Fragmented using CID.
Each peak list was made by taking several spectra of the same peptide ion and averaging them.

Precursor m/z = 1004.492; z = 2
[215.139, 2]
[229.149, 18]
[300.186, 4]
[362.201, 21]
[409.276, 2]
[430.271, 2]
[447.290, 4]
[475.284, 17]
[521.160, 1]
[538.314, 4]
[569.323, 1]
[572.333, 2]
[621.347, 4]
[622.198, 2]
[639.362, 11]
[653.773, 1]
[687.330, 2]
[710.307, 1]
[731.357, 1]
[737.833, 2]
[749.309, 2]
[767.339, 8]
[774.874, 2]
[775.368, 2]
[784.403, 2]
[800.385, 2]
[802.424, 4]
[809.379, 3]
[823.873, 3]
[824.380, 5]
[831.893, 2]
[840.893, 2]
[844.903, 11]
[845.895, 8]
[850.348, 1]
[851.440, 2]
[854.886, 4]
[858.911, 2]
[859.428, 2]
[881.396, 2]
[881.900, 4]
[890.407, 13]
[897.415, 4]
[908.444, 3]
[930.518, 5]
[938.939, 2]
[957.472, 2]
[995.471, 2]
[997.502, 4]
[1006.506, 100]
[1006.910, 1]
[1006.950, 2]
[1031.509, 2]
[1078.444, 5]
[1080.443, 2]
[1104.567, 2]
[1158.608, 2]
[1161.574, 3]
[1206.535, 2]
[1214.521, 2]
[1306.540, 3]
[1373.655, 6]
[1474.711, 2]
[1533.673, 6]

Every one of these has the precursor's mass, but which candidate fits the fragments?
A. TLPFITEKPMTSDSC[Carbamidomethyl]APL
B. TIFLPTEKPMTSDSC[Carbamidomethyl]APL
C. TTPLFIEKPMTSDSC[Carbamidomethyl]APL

Which one? B, TIFLPTEKPMTSDSC[Carbamidomethyl]APL. In terms of matched b and y ions, the counts are 18 for A, 22 for B and 14 for C.

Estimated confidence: secure, 99%
Peak assignments: 362.201 [b3]; 229.149 [y2]; 475.284 [b4]; 890.407 [b16++]; 767.339 [y14++]; 1533.673 [y14]; 930.518 [b8]; 824.380 [y15++ iso1]; 1078.444 [y10]; 802.424 [b7]; 881.900 [b16-NH3++]; 897.415 [y16++]; 854.886 [b15++]; 447.290 [a4]; 300.186 [y3]; 823.873 [y15++]; 775.368 [b14++ iso1]; 215.139 [b2]; 1206.535 [y11]; 1158.608 [b10]; 995.471 [parent-H2O++]; 881.396 [b16-H2O++]; 774.874 [b14++]; 938.939 [b17++]; 784.403 [b7-H2O]; 749.309 [y7]; 572.333 [b5]; 710.307 [y13-NH3++]; 731.357 [b13++]; 850.348 [y8]